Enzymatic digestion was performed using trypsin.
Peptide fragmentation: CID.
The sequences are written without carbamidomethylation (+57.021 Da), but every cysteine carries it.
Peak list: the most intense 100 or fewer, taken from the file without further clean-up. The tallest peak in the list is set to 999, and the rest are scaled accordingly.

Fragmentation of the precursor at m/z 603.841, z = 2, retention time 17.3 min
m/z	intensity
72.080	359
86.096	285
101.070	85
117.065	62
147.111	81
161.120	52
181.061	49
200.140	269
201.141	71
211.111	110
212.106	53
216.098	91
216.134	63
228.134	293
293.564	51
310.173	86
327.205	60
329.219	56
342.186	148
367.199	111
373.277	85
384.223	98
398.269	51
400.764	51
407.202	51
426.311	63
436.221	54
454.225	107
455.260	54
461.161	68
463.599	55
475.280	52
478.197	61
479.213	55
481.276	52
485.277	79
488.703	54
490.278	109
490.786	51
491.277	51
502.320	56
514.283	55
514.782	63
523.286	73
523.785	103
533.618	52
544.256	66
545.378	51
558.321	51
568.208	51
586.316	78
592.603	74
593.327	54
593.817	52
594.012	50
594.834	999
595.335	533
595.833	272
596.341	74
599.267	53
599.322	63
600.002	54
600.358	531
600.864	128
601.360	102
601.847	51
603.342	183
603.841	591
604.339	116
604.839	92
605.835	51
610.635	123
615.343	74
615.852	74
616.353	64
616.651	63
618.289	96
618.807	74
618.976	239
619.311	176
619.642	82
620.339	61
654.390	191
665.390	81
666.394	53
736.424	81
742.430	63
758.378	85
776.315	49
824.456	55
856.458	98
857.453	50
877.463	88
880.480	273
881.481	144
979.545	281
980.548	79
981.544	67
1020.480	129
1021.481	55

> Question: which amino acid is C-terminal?
Lysine [K].

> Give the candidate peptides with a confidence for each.
QVVGSAYEIIK
Estimated confidence: 99%

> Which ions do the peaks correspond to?
72.080 -> imm. V | 86.096 -> imm. L/I | 101.070 -> a1 | 147.111 -> y1 | 200.140 -> a2 | 201.141 -> a2 iso1 | 211.111 -> b2-NH3 | 216.098 -> int. GSA | 228.134 -> b2 | 310.173 -> b3-NH3 | 327.205 -> b3 | 367.199 -> b4-NH3 | 373.277 -> y3 | 384.223 -> b4 | 454.225 -> b5-NH3 | 481.276 -> y9-H2O++ | 490.278 -> y9++ | 502.320 -> y4 | 594.834 -> p-H2O++ | 595.335 -> p-H2O++ iso1 | 595.833 -> p-H2O++ iso2 | 603.841 -> p++ | 604.339 -> p++ iso1 | 604.839 -> p++ iso2 | 665.390 -> y5 | 666.394 -> y5 iso1 | 736.424 -> y6 | 880.480 -> y8 | 881.481 -> y8 iso1 | 979.545 -> y9 | 980.548 -> y9 iso1 | 981.544 -> y9 iso2